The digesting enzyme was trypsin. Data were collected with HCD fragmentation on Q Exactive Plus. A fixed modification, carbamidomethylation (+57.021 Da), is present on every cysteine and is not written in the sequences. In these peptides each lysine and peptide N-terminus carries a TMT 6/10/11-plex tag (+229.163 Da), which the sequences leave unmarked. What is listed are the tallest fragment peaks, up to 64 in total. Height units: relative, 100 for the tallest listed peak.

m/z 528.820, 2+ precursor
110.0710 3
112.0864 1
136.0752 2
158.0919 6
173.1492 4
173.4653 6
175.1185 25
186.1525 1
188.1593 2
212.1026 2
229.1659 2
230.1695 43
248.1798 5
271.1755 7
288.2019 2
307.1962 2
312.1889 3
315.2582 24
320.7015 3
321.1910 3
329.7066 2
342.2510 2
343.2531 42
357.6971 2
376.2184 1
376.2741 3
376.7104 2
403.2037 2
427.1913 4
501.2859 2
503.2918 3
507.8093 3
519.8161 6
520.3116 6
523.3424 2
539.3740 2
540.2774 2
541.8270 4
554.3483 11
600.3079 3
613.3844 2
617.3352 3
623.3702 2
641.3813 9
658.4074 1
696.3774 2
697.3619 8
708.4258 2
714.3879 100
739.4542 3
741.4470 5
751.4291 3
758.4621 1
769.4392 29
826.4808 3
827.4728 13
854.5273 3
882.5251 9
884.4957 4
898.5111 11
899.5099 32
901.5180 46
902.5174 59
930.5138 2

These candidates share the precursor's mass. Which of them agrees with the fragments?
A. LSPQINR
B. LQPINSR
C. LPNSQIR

Choose C, LPNSQIR.

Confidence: confident, 99%
Interpreted peaks: 714.39 = y6; 230.17 = tag ion; 343.25 = b1; 769.44 = b5; 175.12 = y1; 315.26 = a1; 554.35 = b3; 641.38 = b4; 882.53 = b6; 697.36 = y6-17; 271.18 = y2-17; 520.31 = precursor-17^2; 158.09 = y1-17; 519.82 = precursor-18^2; 741.45 = a5; 427.19 = internal PNSQ; 617.34 = y5; 503.29 = y4; 854.53 = a6; 751.43 = b5-18; 600.31 = y5-17; 623.37 = b4-18; 540.28 = internal PNSQI; 357.70 = y6^2; 613.38 = a4; 288.20 = y2; 696.38 = y6-18; 212.10 = internal PN; 112.09 = imm R-17